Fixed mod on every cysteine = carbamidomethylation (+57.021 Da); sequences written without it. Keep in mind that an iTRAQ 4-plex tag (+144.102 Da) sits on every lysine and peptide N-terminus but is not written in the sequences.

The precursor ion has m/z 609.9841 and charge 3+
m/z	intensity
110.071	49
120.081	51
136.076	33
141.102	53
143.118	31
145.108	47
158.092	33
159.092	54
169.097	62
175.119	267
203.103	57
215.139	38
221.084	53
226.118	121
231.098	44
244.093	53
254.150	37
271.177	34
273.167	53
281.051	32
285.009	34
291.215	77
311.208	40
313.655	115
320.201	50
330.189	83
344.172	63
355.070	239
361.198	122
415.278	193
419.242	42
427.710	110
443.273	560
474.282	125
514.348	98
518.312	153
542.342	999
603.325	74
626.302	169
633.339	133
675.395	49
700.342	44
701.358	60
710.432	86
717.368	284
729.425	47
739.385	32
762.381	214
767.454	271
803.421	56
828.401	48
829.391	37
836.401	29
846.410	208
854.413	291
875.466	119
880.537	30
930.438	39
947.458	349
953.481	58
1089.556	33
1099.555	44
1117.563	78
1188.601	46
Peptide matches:
* HTQDIDVIEDVMLR [0.99]
Modified residues: only the fixed ones
Measured neutral mass: 1826.930 Da
Ions assigned: H immonium 110.071, tag ion 145.108, y1-NH3 158.092, y1 175.119, y2-NH3 271.177, b4++ 313.655, y3 419.242, b6++ 427.710, y4 518.312, b4 626.302, y5 633.339, b5 739.385, y6 762.381, b6-H2O 836.401, b6 854.413, y7 875.466, b7 953.481, y9 1089.556

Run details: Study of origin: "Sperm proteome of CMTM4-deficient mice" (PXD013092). This sample is of Mus musculus origin. The sample: material: sperm; itraq mix: Cmtm4 knockout and wild type. Proteolysis was carried out with trypsin. Instrument for these spectra: Q Exactive.